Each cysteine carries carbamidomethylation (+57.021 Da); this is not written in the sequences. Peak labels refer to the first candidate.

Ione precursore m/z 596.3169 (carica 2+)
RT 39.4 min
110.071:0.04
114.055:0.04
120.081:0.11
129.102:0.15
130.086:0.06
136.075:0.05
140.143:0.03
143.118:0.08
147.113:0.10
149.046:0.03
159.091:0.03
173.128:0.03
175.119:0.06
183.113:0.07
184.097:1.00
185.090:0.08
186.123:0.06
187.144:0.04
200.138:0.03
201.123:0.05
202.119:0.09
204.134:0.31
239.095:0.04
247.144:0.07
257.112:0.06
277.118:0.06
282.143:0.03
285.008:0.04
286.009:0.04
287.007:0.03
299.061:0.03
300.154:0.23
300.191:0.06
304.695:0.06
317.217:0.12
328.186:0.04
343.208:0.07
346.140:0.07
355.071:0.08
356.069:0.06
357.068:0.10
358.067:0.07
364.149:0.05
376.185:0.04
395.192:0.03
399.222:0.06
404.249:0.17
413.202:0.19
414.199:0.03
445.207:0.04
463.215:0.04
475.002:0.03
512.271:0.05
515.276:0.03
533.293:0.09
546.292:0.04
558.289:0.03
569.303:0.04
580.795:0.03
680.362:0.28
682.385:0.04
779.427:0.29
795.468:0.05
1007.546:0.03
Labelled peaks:
114.06 b1+
120.08 immonium F
129.10 y1-H2O+
130.09 y1-NH3+
147.11 y1+
185.09 b2+
186.12 y2-H2O+
204.13 y2+
300.19 y3-NH3+
317.22 y3+
346.14 internal FES-H2O
364.15 internal FES
376.19 internal VFE
395.19 b3-H2O+
399.22 internal AK(succ)V
404.25 y4+
413.20 b3+
463.22 internal VFES
512.27 b4+
515.28 y5-H2O+
533.29 y5+
546.29 internal AK(succ)VF
680.36 y6+
779.43 y7+
1007.55 y8+
Likeliest peptide: (ac)-AAK(succ)VFESIGK, probability 99%
Modifications: acetylation on the N-terminus and succinylation on K3
Molecular formula: C54H86N12O18
Theoretical neutral mass: 1190.6183 Da
Explained intensity: 46%
Backbone bonds with an ion: 9 of 9
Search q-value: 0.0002
Observed mass: 1190.619 Da
Residues whose order the peaks leave open: none

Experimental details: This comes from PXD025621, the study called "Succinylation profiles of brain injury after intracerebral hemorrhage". The material is from Mus musculus. The sample: strain: C57BL/6; material: brain tissue; treatment: sham (saline injection); time: 3 days after surgery; extract: succinyllysine-enriched peptides. Enzyme: trypsin. MS/MS on Q Exactive HF, fragmentation by HCD.